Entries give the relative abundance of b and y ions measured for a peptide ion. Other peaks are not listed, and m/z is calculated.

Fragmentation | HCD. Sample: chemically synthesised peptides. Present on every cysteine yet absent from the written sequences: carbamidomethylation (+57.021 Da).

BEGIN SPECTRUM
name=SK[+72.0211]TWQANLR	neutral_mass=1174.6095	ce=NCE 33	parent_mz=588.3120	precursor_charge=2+
MZ	Int.	assignment
175.119	999	y1
288.155	234	b2
288.203	547	y2
389.203	207	b3
394.214	31	y6(2+)
402.246	44	y3
473.283	166	y4
601.342	280	y5
787.421	445	y6
888.469	908	y7
END SPECTRUM

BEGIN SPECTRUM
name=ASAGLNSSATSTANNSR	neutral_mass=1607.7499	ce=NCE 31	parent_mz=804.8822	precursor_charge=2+
MZ	Int.	assignment
159.076	428	b2
175.119	752	y1
230.114	302	b3
262.151	672	y2
287.135	999	b4
376.194	215	y3
400.219	553	b5
490.237	458	y4
514.262	334	b6
561.274	639	y5
601.294	182	b7
661.818	376	y13(2+)
662.322	313	y6
688.326	78	b8
690.329	14	y14(2+)
749.354	945	y7
850.401	944	y8
921.438	666	y9
1008.470	786	y10
1095.503	841	y11
1209.545	628	y12
END SPECTRUM

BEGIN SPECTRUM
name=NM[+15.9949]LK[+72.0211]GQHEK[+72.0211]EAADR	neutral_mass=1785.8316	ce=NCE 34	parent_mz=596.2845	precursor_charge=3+
MZ	Int.	assignment
175.119	735	y1
262.086	500	b2
290.146	248	y2
361.183	99	y3
375.170	99	b3
432.220	263	y4
449.216	128	b7(2+)
513.737	236	b8(2+)
514.244	535	y8(2+)
561.263	242	y5
578.273	165	y9(2+)
606.784	705	y10(2+)
706.842	999	y11(2+)
761.379	383	y6
763.384	547	y12(2+)
1026.467	213	b8
1027.480	470	y8
1212.560	160	y10
END SPECTRUM

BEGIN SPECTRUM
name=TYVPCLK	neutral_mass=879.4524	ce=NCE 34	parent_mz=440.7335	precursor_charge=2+
MZ	Int.	assignment
147.113	149	y1
259.144	36	y4(2+)
260.197	125	y2
265.118	427	b2
420.228	241	y3
517.280	999	y4
616.349	370	y5
779.412	25	y6
END SPECTRUM

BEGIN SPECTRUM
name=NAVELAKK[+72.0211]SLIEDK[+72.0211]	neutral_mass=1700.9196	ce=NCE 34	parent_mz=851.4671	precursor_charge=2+
MZ	Int.	assignment
186.087	999	b2
285.156	743	b3
414.198	322	b4
527.282	72	b5
598.320	89	b6
726.414	5	b7
1288.736	377	y10
1417.778	368	y11
1516.847	25	y12
END SPECTRUM

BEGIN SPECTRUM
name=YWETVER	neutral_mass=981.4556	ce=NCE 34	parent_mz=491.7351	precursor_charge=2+
MZ	Int.	assignment
175.119	245	y1
304.162	48	y2
350.150	93	b2
403.230	57	y3
504.278	347	y4
633.320	999	y5
819.400	331	y6
END SPECTRUM

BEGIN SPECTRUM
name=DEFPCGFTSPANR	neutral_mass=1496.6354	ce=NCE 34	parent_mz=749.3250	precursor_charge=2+
MZ	Int.	assignment
175.119	999	y1
245.077	788	b2
457.252	206	y4
544.284	265	y5
553.756	185	y10(2+)
645.331	310	y6
792.400	154	y7
849.421	454	y8
1009.452	220	y9
1106.505	214	y10
END SPECTRUM

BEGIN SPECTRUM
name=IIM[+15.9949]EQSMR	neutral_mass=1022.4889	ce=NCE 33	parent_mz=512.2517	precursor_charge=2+
MZ	Int.	assignment
175.119	357	y1
227.175	431	b2
261.129	57	y4(2+)
306.159	37	y2
374.211	69	b3
393.191	71	y3
399.168	50	y6(2+)
521.250	105	y4
650.293	321	y5
797.328	999	y6
910.412	143	y7
END SPECTRUM

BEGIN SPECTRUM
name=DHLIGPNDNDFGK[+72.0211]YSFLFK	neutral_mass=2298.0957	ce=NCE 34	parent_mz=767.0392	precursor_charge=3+
MZ	Int.	assignment
147.113	607	y1
240.134	167	b4(2+)
253.093	675	b2
294.181	716	y2
366.177	999	b3
407.265	243	y3
479.261	387	b4
804.429	414	y6
1061.567	598	y8
1091.475	214	b10
END SPECTRUM

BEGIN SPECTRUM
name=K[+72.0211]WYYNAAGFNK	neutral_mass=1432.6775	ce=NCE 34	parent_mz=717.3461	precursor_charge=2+
MZ	Int.	assignment
147.113	111	y1
261.156	278	y2
387.203	575	b2
408.224	156	y3
465.246	539	y4
536.283	335	y5
550.266	310	b3
607.320	243	y6
617.288	24	y10(2+)
721.363	338	y7
827.372	17	b5
884.426	578	y8
898.409	41	b6
1047.489	999	y9
1233.569	244	y10
END SPECTRUM

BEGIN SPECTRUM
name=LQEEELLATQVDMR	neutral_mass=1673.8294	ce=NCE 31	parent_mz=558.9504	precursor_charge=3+
MZ	Int.	assignment
175.119	448	y1
242.150	347	b2
306.159	999	y2
324.660	155	y5(2+)
371.193	202	b3
375.184	133	y6(2+)
410.703	26	y7(2+)
421.186	423	y3
500.235	48	b4
520.255	371	y4
588.308	48	y10(2+)
629.278	247	b5
648.313	668	y5
717.351	87	y12(2+)
742.362	294	b6
749.361	549	y6
820.398	539	y7
855.446	98	b7
933.482	57	y8
1046.566	9	y9
1175.609	6	y10
END SPECTRUM

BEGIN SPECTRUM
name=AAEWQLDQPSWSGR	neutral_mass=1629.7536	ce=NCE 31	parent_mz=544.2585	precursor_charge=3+
MZ	Int.	assignment
143.081	493	b2
175.119	267	y1
232.140	105	y2
272.124	251	b3
319.172	177	y3
345.172	397	y6(2+)
409.201	41	y7(2+)
505.252	679	y4
586.262	86	b5
592.284	419	y5
689.337	999	y6
699.346	125	b6
814.373	43	b7
817.395	27	y7
932.422	27	y8
942.432	70	b8
1045.506	55	y9
END SPECTRUM